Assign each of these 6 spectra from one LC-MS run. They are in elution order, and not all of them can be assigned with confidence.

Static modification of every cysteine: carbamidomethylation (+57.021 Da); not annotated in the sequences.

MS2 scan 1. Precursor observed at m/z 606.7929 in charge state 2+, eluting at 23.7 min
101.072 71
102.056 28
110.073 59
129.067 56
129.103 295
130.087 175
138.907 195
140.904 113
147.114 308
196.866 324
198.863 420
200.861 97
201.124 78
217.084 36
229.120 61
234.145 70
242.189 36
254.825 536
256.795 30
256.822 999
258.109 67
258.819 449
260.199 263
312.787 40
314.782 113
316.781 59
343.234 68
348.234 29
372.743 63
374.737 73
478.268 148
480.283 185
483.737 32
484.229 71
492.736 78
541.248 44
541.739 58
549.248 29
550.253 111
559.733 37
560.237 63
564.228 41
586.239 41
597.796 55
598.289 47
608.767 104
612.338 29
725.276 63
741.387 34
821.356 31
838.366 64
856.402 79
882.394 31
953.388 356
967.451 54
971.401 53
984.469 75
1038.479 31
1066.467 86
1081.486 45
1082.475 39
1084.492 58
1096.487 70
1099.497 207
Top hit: IDQDESKDLK with a sodium ion in place of a proton (+21.982 Da) (unlocalised)
Probability correct: 0.90
Source protein: Succinate dehydrogenase [ubiquinone] iron-sulfur subunit, mitochondrial (SDH2, Q59QN7)
Taxon: Candida albicans
Explained peaks:
101.072 71 imm Q
102.056 28 unknown
110.073 59 unknown
129.067 56 unknown
129.103 295 y1-H2O
130.087 175 y1-NH3
138.907 195 unknown
140.904 113 unknown
147.114 308 y1
196.866 324 unknown
198.863 420 unknown
200.861 97 unknown
201.124 78 a2
217.084 36 unknown
229.120 61 b2
234.145 70 unknown
242.189 36 y2-H2O
254.825 536 unknown
256.795 30 unknown
256.822 999 unknown
258.109 67 unknown
258.819 449 unknown
260.199 263 y2
312.787 40 unknown
314.782 113 unknown
316.781 59 unknown
343.234 68 unknown
348.234 29 unknown
372.743 63 unknown
374.737 73 unknown
478.268 148 unknown
480.283 185 unknown
483.737 32 y8-H2O^2+
484.229 71 y8-NH3^2+
492.736 78 y8^2+
541.248 44 y9-H2O^2+
541.739 58 y9-NH3^2+
549.248 29 unknown
550.253 111 y9^2+
559.733 37 unknown
560.237 63 unknown
564.228 41 unknown
586.239 41 unknown
597.796 55 p-H2O^2+
598.289 47 p-NH3^2+
608.767 104 unknown
612.338 29 unknown
725.276 63 unknown
741.387 34 y6
821.356 31 unknown
838.366 64 b7
856.402 79 y7
882.394 31 unknown
953.388 356 b8
967.451 54 y8-NH3
971.401 53 unknown
984.469 75 y8
1038.479 31 a9
1066.467 86 b9
1081.486 45 y9-H2O
1082.475 39 y9-NH3
1084.492 58 unknown
1096.487 70 unknown
1099.497 207 y9

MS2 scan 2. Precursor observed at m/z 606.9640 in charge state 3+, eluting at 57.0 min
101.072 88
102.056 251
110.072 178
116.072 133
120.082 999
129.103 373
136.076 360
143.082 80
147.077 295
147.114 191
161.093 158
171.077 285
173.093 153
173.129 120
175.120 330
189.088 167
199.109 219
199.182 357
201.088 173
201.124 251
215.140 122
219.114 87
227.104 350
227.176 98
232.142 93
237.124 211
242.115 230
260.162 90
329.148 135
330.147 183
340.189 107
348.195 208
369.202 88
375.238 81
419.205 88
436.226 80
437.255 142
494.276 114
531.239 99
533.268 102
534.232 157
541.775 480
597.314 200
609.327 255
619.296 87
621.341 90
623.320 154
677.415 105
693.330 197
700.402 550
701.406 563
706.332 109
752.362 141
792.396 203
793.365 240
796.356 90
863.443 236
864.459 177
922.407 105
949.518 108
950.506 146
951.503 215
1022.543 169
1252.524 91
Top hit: IIPELSNEESSSYHGR as its M+1 isotope
Probability correct: 0.99
Molecular formula: C77H120N22O29
Monoisotopic mass: 1816.8592 Da
Source protein: Presequence protease, mitochondrial (CYM1, Q5A301)
Taxon: Candida albicans
Stretches of unproven order: P3-L5, S6-E8, S12-Y13
Explained peaks:
101.072 88 unknown
102.056 251 imm E
110.072 178 imm H
116.072 133 unknown
120.082 999 unknown
129.103 373 unknown
136.076 360 imm Y
143.082 80 unknown
147.077 295 unknown
147.114 191 unknown
161.093 158 unknown
171.077 285 unknown
173.093 153 unknown
173.129 120 unknown
175.120 330 y1
189.088 167 unknown
199.109 219 unknown
199.182 357 a2
201.088 173 unknown
201.124 251 unknown
215.140 122 unknown
219.114 87 unknown
227.104 350 unknown
227.176 98 b2
232.142 93 y2
237.124 211 unknown
242.115 230 unknown
260.162 90 unknown
329.148 135 unknown
330.147 183 unknown
340.189 107 unknown
348.195 208 unknown
369.202 88 y3
375.238 81 unknown
419.205 88 unknown
436.226 80 unknown
437.255 142 unknown
494.276 114 unknown
531.239 99 y14^3+
533.268 102 unknown
534.232 157 unknown
541.775 480 unknown
597.314 200 unknown
609.327 255 unknown
619.296 87 y5
621.341 90 unknown
623.320 154 unknown
677.415 105 unknown
693.330 197 unknown
700.402 550 unknown
701.406 563 unknown
706.332 109 y6
752.362 141 unknown
792.396 203 unknown
793.365 240 y7
796.356 90 y14^2+
863.443 236 unknown
864.459 177 unknown
922.407 105 y8
949.518 108 unknown
950.506 146 unknown
951.503 215 unknown
1022.543 169 unknown
1252.524 91 y11

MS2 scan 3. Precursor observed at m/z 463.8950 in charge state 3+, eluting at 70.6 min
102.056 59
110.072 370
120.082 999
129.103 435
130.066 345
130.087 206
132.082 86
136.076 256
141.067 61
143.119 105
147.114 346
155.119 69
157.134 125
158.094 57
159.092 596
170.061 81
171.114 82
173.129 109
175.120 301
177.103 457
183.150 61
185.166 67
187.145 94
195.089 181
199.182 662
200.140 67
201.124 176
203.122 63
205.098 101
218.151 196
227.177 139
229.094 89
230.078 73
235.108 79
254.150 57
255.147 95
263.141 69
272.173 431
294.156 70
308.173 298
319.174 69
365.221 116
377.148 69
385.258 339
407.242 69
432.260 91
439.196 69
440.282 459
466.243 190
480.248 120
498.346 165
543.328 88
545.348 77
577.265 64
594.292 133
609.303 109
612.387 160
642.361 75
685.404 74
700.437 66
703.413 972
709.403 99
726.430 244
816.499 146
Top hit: LGHVSDWNDFAK as its M+1 isotope
Probability correct: 0.99
Molecular formula: C63H89N17O19
Monoisotopic mass: 1387.6521 Da
Source protein: AB hydrolase-1 domain-containing protein (CAALFM_C208390WA, Q59K70)
Taxon: Candida albicans
Stretches of unproven order: L1-G2, S5-D6
Explained peaks:
102.056 59 unknown
110.072 370 imm H
120.082 999 imm F
129.103 435 y1-H2O
130.066 345 unknown
130.087 206 y1-NH3
132.082 86 unknown
136.076 256 unknown
141.067 61 unknown
143.119 105 a2
147.114 346 y1
155.119 69 unknown
157.134 125 unknown
158.094 57 unknown
159.092 596 imm W
170.061 81 unknown
171.114 82 b2
173.129 109 unknown
175.120 301 unknown
177.103 457 unknown
183.150 61 unknown
185.166 67 unknown
187.145 94 unknown
195.089 181 unknown
199.182 662 unknown
200.140 67 y2-H2O
201.124 176 y2-NH3
203.122 63 unknown
205.098 101 unknown
218.151 196 y2
227.177 139 unknown
229.094 89 unknown
230.078 73 unknown
235.108 79 unknown
254.150 57 unknown
255.147 95 unknown
263.141 69 unknown
272.173 431 unknown
294.156 70 internal GHV
308.173 298 b3
319.174 69 unknown
365.221 116 y3
377.148 69 internal NDF
385.258 339 unknown
407.242 69 b4
432.260 91 unknown
439.196 69 y7-H2O^2+
440.282 459 unknown
466.243 190 unknown
480.248 120 y4
498.346 165 unknown
543.328 88 unknown
545.348 77 unknown
577.265 64 y5-NH3
594.292 133 y5
609.303 109 b6
612.387 160 unknown
642.361 75 unknown
685.404 74 unknown
700.437 66 unknown
703.413 972 unknown
709.403 99 unknown
726.430 244 unknown
816.499 146 unknown

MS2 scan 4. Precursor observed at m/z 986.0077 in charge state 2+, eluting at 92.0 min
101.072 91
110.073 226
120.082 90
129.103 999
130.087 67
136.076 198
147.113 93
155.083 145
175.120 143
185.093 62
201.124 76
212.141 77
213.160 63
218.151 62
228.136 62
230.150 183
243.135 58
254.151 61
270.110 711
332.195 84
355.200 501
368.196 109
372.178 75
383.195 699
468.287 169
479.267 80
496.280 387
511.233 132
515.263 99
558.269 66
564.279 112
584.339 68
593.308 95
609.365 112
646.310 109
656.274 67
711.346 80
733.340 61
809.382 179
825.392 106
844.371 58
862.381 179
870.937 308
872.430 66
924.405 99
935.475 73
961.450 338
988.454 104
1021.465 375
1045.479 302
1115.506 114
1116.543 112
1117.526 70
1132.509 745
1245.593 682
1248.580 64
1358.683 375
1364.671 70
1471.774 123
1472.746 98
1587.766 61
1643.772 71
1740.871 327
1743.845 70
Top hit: TKPGDIIISGYNFGTGSSR as its M+1 isotope
Probability correct: 0.98
Molecular formula: C86H136N24O29
Monoisotopic mass: 1968.9905 Da
Source protein: Homoaconitase, mitochondrial (LYS4, Q5A644)
Taxon: Candida albicans
Stretches of unproven order: T1-K2, P3-D5, G14-S18
Explained peaks:
101.072 91 unknown
110.073 226 unknown
120.082 90 imm F
129.103 999 unknown
130.087 67 unknown
136.076 198 imm Y
147.113 93 unknown
155.083 145 unknown
175.120 143 y1
185.093 62 unknown
201.124 76 unknown
212.141 77 b2-H2O
213.160 63 unknown
218.151 62 unknown
228.136 62 unknown
230.150 183 b2
243.135 58 unknown
254.151 61 unknown
270.110 711 internal PGD
332.195 84 unknown
355.200 501 unknown
368.196 109 unknown
372.178 75 unknown
383.195 699 internal PGDI
468.287 169 unknown
479.267 80 unknown
496.280 387 internal PGDII
511.233 132 unknown
515.263 99 unknown
558.269 66 unknown
564.279 112 y6
584.339 68 unknown
593.308 95 unknown
609.365 112 internal PGDIII
646.310 109 unknown
656.274 67 unknown
711.346 80 y7
733.340 61 unknown
809.382 179 unknown
825.392 106 y8
844.371 58 unknown
862.381 179 unknown
870.937 308 y17^2+
872.430 66 unknown
924.405 99 unknown
935.475 73 unknown
961.450 338 unknown
988.454 104 y9
1021.465 375 unknown
1045.479 302 y10
1115.506 114 unknown
1116.543 112 unknown
1117.526 70 unknown
1132.509 745 y11
1245.593 682 y12
1248.580 64 unknown
1358.683 375 y13
1364.671 70 unknown
1471.774 123 y14
1472.746 98 unknown
1587.766 61 unknown
1643.772 71 unknown
1740.871 327 y17
1743.845 70 unknown

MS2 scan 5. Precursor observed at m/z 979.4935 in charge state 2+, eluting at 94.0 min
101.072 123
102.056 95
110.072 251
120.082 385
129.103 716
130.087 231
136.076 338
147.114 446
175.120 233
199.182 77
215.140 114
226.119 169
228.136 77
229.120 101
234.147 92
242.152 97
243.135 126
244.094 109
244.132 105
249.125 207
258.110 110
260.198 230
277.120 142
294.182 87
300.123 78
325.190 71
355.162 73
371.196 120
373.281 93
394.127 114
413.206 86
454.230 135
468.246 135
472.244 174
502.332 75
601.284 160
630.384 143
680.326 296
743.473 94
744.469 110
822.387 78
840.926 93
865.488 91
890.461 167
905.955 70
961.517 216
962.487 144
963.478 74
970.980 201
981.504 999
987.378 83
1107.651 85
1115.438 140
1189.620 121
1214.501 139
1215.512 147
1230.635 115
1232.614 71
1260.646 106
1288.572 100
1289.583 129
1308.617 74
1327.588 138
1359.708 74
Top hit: FESENNEHQVIQELLK as its M+1 isotope
Probability correct: 0.99
Molecular formula: C85H133N23O30
Monoisotopic mass: 1955.9589 Da
Source protein: Replication factor C subunit 2 (RFC2, A0A1D8PQP2)
Taxon: Candida albicans
Stretches of unproven order: F1-E2, S3-E7
Explained peaks:
101.072 123 imm Q
102.056 95 imm E
110.072 251 imm H
120.082 385 imm F
129.103 716 y1-H2O
130.087 231 y1-NH3
136.076 338 unknown
147.114 446 y1
175.120 233 unknown
199.182 77 unknown
215.140 114 unknown
226.119 169 unknown
228.136 77 unknown
229.120 101 unknown
234.147 92 unknown
242.152 97 unknown
243.135 126 unknown
244.094 109 unknown
244.132 105 unknown
249.125 207 a2
258.110 110 unknown
260.198 230 y2
277.120 142 b2
294.182 87 unknown
300.123 78 unknown
325.190 71 unknown
355.162 73 unknown
371.196 120 internal IQE
373.281 93 y3
394.127 114 unknown
413.206 86 unknown
454.230 135 unknown
468.246 135 unknown
472.244 174 unknown
502.332 75 y4
601.284 160 unknown
630.384 143 y5
680.326 296 unknown
743.473 94 y6
744.469 110 unknown
822.387 78 unknown
840.926 93 y14^2+
865.488 91 unknown
890.461 167 unknown
905.955 70 unknown
961.517 216 unknown
962.487 144 unknown
963.478 74 unknown
970.980 201 unknown
981.504 999 unknown
987.378 83 b8
1107.651 85 y9
1115.438 140 b9
1189.620 121 unknown
1214.501 139 b10
1215.512 147 b10 isotope
1230.635 115 unknown
1232.614 71 unknown
1260.646 106 unknown
1288.572 100 unknown
1289.583 129 unknown
1308.617 74 unknown
1327.588 138 b11
1359.708 74 unknown

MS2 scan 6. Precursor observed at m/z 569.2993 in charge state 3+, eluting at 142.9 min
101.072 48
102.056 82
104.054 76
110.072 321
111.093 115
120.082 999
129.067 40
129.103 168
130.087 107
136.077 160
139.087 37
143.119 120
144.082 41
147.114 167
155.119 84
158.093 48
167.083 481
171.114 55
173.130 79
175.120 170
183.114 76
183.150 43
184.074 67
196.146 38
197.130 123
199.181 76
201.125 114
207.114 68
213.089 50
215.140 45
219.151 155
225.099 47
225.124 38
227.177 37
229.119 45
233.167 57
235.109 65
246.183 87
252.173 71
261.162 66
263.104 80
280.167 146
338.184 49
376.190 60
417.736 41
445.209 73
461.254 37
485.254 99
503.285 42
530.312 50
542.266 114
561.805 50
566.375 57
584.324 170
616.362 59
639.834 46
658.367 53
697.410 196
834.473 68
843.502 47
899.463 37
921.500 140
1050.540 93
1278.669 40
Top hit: unidentified

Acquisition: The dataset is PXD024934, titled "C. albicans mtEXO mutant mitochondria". The sample under study is from Candida albicans. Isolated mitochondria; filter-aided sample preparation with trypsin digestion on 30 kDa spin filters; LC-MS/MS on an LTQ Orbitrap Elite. Conditions of this sample: material: isolated mitochondria; extract: FASP trypsin digest. The peptides come from proteins digested with trypsin. Measured on LTQ Orbitrap Elite (HCD).